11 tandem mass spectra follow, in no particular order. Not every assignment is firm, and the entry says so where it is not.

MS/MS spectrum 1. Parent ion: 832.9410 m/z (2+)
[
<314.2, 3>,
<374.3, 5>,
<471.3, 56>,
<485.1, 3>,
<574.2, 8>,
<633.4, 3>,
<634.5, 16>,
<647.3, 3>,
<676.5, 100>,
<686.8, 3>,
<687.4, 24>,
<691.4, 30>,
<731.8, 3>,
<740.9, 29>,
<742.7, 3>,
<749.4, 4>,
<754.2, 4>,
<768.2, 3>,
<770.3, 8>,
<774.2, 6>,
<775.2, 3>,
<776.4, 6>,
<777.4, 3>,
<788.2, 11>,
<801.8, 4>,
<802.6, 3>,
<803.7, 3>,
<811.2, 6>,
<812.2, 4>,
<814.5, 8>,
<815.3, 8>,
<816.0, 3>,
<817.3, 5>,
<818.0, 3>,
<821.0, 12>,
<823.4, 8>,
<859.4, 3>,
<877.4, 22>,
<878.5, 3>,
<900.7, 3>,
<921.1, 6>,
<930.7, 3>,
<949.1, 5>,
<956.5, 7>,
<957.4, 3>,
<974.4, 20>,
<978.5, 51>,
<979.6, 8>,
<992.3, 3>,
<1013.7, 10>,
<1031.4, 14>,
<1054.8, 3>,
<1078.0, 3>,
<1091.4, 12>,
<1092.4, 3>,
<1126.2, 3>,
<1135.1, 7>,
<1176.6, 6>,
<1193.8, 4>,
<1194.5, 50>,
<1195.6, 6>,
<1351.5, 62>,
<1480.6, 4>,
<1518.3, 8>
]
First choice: no reliable match
Measured neutral mass: 1663.867 Da

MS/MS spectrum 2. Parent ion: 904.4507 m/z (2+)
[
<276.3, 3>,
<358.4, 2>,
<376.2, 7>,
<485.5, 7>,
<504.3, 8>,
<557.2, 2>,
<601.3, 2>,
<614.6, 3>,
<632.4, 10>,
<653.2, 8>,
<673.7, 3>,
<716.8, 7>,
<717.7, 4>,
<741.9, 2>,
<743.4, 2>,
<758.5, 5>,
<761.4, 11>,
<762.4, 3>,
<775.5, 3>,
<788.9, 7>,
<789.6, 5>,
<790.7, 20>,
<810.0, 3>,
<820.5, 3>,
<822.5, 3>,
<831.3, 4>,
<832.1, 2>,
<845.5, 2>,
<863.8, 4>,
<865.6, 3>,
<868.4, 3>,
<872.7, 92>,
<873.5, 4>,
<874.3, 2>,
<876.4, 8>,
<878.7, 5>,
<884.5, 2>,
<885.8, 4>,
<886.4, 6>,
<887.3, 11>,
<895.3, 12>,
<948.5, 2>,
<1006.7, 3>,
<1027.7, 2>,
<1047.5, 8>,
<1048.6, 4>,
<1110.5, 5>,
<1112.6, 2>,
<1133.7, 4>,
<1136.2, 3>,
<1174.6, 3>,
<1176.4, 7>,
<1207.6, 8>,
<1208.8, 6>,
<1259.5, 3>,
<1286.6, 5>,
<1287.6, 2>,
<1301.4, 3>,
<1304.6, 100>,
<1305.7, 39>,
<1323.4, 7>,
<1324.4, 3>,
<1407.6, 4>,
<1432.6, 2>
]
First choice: unidentified
Measured neutral mass: 1806.887 Da

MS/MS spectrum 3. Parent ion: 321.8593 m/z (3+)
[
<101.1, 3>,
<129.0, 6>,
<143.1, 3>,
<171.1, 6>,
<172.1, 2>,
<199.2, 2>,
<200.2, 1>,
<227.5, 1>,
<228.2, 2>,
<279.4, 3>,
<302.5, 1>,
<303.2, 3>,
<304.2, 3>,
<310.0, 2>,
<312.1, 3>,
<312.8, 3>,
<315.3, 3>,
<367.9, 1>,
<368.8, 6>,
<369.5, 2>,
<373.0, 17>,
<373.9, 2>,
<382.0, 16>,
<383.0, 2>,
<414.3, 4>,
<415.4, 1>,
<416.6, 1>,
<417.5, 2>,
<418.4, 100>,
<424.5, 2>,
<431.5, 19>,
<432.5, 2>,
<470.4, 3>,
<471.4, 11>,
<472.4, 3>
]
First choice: GAVNISFKK
Assignment confidence: 0.35
Could also be: n/a
Measured neutral mass: 962.556 Da
Assigned peaks: 368.8: y6++; 418.4: y7++; 101.1: a2

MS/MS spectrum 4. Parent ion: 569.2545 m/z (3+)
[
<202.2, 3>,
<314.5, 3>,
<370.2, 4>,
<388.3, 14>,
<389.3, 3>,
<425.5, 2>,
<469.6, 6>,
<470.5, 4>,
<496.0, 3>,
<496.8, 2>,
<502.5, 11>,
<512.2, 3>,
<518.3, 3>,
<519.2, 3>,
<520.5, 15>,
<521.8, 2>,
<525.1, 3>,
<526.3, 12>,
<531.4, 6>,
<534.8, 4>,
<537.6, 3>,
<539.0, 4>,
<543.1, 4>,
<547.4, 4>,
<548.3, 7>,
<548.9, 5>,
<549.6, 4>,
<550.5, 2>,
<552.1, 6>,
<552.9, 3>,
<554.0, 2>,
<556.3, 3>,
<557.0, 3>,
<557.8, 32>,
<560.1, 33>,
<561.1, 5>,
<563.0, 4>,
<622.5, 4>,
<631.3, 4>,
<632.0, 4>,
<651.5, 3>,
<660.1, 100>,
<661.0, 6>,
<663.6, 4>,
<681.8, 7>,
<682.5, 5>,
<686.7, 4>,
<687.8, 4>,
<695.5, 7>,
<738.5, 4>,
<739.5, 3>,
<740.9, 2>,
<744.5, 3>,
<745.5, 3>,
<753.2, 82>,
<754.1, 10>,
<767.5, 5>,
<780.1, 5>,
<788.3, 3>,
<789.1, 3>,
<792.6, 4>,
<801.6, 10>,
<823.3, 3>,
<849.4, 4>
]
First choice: no confident match
Measured neutral mass: 1704.742 Da

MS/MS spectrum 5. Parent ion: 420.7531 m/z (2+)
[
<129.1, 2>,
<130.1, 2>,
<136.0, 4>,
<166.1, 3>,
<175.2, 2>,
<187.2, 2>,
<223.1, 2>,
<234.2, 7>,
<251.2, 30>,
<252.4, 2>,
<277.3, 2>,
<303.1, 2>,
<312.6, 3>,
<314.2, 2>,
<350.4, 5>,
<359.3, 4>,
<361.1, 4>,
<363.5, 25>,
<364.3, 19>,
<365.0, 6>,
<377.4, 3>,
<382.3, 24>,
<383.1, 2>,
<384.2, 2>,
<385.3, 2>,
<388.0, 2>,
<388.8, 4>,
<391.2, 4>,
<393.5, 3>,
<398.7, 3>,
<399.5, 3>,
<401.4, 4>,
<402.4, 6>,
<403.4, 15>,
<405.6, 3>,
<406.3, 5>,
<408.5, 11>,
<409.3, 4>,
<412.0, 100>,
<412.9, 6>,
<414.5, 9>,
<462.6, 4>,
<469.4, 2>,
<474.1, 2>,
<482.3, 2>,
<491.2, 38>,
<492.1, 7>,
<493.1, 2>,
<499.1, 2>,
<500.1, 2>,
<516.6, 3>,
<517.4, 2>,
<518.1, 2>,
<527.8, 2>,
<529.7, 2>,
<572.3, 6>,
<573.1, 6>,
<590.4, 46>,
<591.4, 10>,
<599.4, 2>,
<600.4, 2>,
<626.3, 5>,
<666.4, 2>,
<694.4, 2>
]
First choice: none found
Measured neutral mass: 839.492 Da

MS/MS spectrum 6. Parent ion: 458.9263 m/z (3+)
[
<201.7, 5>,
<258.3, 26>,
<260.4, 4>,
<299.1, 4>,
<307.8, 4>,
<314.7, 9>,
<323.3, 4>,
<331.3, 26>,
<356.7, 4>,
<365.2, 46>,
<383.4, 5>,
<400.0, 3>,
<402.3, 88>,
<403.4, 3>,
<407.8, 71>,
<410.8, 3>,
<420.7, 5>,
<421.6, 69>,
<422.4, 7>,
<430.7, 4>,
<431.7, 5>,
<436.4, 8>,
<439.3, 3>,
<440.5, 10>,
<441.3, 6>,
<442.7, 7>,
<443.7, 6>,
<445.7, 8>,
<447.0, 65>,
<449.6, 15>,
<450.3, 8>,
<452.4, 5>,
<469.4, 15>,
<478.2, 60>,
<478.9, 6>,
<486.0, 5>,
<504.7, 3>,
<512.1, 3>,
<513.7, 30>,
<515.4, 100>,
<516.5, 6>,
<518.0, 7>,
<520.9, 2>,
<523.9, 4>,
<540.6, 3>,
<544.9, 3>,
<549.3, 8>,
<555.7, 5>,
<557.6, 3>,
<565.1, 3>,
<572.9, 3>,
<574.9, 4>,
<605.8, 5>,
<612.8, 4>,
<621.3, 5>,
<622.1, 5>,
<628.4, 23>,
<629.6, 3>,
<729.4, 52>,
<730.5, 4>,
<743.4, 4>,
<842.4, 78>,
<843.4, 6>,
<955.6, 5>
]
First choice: EPNYKDILAALK
Assignment confidence: 0.99
Could also be: n/a
Error: +1.2 ppm | Cleavages seen: 8 of 11 | Measured neutral mass: 1373.757 Da
Assigned peaks: 331.3: y3; 402.3: y4; 515.4: y5; 258.3: y5++; 628.4: y6; 314.7: y6++; 743.4: y7; 436.4: y8++; 518.0: y9++; 574.9: y10++; 430.7: b7++; 729.4: b6-H2O; 365.2: b6-H2O++; 421.6: b7-H2O++; 478.2: b8-H2O++; 513.7: b9-H2O++; 403.4: y4 M+1; 516.5: y5 M+1; 629.6: y6 M+1; 730.5: b6-H2O M+1

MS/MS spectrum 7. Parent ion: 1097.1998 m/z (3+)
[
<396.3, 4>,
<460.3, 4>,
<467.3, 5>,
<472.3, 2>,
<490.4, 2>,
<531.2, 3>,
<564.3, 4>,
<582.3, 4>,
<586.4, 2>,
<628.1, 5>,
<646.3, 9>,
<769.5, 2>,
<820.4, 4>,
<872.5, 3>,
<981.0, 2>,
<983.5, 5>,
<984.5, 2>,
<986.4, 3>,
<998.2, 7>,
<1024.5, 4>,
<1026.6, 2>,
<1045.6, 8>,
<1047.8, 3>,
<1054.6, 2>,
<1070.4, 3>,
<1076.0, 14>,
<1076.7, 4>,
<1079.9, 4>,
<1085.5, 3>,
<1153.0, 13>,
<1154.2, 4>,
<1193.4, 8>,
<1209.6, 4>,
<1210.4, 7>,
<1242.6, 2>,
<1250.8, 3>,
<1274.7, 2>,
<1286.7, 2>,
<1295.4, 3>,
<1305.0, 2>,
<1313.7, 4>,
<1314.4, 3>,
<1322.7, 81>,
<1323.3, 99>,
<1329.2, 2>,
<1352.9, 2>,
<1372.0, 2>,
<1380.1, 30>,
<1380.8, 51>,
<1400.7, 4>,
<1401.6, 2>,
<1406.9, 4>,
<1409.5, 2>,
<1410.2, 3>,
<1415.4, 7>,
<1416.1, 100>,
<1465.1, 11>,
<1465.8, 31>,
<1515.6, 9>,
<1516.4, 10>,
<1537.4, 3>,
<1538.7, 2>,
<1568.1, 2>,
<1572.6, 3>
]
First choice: unidentified
Measured neutral mass: 3288.578 Da

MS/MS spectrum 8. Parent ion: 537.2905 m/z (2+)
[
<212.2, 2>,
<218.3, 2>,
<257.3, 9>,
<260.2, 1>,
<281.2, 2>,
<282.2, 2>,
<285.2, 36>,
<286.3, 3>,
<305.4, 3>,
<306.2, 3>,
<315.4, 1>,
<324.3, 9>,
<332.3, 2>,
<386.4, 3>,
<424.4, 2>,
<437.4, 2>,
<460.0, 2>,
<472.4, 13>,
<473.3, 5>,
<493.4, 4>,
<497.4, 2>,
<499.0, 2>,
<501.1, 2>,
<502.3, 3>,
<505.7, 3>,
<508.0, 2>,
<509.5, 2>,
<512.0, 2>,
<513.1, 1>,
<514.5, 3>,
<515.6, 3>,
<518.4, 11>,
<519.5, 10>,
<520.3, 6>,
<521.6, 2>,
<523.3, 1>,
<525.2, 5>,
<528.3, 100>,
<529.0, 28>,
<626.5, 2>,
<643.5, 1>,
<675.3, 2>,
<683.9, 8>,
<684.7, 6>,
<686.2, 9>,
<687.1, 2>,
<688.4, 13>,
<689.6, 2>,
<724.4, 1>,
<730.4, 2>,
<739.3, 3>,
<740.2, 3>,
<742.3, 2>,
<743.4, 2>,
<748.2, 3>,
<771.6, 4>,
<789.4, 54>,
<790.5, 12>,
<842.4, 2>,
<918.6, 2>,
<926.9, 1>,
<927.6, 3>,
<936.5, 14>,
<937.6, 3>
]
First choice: HFTGVTVNAK
Assignment confidence: 0.90
Could also be: n/a
Error: -0.1 ppm | Cleavages seen: 6 of 9 | Measured neutral mass: 1072.566 Da
Assigned peaks: 218.3: y2; 332.3: y3; 688.4: y7; 789.4: y8; 936.5: y9; 285.2: b2; 742.3: b7; 927.6: b9; 771.6: y8-H2O; 257.3: a2; 528.3: p-H2O++; 689.6: y7 M+1; 790.5: y8 M+1; 937.6: y9 M+1

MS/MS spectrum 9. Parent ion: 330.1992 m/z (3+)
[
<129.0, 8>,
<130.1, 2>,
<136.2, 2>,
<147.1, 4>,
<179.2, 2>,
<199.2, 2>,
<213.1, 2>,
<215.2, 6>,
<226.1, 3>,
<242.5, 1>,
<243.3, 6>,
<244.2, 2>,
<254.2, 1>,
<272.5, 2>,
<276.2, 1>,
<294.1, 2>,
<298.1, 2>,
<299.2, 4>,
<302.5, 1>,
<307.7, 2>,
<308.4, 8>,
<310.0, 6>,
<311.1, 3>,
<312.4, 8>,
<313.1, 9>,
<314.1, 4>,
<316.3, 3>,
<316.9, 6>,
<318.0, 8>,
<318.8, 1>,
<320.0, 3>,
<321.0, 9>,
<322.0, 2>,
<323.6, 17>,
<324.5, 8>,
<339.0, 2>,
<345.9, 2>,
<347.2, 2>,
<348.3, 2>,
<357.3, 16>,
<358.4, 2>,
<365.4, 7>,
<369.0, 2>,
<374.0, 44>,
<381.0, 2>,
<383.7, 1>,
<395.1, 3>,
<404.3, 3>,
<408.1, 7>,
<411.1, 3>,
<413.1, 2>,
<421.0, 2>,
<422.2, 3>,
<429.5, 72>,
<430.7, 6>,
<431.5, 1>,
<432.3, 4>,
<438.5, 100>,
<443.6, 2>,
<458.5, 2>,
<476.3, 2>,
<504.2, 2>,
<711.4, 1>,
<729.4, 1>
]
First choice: LENFKPIK
Assignment confidence: 0.95
Could also be: n/a
Error: +0.5 ppm | Cleavages seen: 4 of 7 | Measured neutral mass: 987.576 Da
Assigned peaks: 147.1: y1; 374.0: y6++; 438.5: y7++; 504.2: b4; 429.5: y7-H2O++; 215.2: a2; 357.3: y3 or b3

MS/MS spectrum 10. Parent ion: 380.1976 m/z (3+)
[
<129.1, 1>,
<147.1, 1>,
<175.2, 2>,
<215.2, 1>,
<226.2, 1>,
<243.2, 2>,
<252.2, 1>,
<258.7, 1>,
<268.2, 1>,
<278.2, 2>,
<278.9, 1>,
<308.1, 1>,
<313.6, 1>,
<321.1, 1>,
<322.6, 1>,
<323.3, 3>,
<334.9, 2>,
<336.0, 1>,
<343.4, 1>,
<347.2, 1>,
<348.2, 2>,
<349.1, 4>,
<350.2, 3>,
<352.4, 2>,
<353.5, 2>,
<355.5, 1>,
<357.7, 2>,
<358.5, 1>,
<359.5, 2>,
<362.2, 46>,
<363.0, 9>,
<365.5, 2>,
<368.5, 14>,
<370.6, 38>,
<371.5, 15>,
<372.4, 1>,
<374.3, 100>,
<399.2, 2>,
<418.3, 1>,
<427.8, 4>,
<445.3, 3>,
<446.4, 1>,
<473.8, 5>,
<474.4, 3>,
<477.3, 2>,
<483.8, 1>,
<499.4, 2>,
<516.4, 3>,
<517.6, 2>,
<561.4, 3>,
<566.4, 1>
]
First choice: QGVMPAHKDR
Assignment confidence: 0.90
Could also be: n/a
Error: -0.3 ppm | Cleavages seen: 2 of 9 | Measured neutral mass: 1137.571 Da
Assigned peaks: 362.2: y6++; 427.8: y7++; 352.4: b7-H2O++; 473.8: b9-H2O++; 374.3: p-H2O+++

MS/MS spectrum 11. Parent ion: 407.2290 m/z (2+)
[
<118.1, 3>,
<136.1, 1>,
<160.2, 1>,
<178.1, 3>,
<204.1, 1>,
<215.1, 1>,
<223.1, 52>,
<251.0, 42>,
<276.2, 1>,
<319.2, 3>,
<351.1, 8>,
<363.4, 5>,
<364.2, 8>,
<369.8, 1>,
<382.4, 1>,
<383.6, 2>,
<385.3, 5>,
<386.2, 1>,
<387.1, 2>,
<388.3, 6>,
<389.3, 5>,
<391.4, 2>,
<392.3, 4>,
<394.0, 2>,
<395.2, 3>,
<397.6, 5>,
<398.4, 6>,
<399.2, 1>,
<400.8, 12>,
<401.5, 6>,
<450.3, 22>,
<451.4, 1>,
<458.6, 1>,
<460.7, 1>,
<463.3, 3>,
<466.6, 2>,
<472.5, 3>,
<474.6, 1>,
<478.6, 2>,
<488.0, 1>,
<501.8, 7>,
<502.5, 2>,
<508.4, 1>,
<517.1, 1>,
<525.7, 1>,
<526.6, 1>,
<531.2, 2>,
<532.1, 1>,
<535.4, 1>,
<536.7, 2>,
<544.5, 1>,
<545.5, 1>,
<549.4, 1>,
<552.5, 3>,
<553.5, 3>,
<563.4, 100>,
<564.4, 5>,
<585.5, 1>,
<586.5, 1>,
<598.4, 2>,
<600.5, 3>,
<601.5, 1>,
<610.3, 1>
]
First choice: SYIVFGK
Assignment confidence: 0.75
Could also be: n/a
Measured neutral mass: 812.443 Da
Assigned peaks: 351.1: y3; 450.3: y4; 563.4: y5; 251.0: b2; 364.2: b3; 463.3: b4; 223.1: a2; 398.4: p-H2O++; 451.4: y4 M+1; 564.4: y5 M+1

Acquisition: The study's record names Bathymodiolus thermophilus and Bathymodiolus azoricus. Protease used: trypsin. Fragment m/z values are accurate only to about 0.5.